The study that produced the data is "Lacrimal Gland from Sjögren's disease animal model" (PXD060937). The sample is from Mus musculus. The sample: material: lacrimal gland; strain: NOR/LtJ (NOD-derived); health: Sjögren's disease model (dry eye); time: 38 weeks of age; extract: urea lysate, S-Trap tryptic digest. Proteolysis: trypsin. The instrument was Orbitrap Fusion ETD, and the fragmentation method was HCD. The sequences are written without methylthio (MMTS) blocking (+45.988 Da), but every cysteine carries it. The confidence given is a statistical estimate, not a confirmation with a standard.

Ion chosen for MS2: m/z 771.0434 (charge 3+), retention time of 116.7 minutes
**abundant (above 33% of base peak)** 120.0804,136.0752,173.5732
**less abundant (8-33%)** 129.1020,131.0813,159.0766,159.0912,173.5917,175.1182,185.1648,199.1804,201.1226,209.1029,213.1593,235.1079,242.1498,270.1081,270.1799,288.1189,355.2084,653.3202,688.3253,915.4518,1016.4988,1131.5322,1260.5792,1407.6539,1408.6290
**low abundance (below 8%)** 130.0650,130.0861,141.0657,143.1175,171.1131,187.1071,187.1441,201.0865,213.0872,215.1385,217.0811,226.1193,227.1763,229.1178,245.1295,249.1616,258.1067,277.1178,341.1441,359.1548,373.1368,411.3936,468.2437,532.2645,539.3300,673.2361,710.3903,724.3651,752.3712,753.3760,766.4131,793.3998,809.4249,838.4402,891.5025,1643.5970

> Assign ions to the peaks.
y(3) (355.21) | y(5) (539.33) | y(6) (688.33) | y(8) (915.45) | y(9) (1016.50) | y(10) (1131.53) | y(11) (1260.58) | y(12) (1407.65) | b(2) (159.08) | b(3) (288.12) | b(4) (359.15) | y(1)-H2O (129.10) | y(1)-NH3 (130.09) | y(2)-NH3 (201.12) | b(2)-H2O (141.07) | b(3)-H2O (270.11) | b(4)-H2O (341.14) | a(2) (131.08) | internal GL-CO (143.12) | internal GL (171.11) | internal LV-CO (185.16) | internal EA (201.09) | internal HA (209.10) | internal LV (213.16) | internal SE (217.08) | internal AY (235.11) | internal LVG (270.18) | internal FE (277.12) | immonium F (120.08) | immonium Y (136.08)

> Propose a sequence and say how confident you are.
ASEAYLVGLFEDTNLCAIHAK 0.99

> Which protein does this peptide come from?
Histone H3.3 (H3-3a, P84244), residues 96 to 116; it is shared, with other genes numbering 6.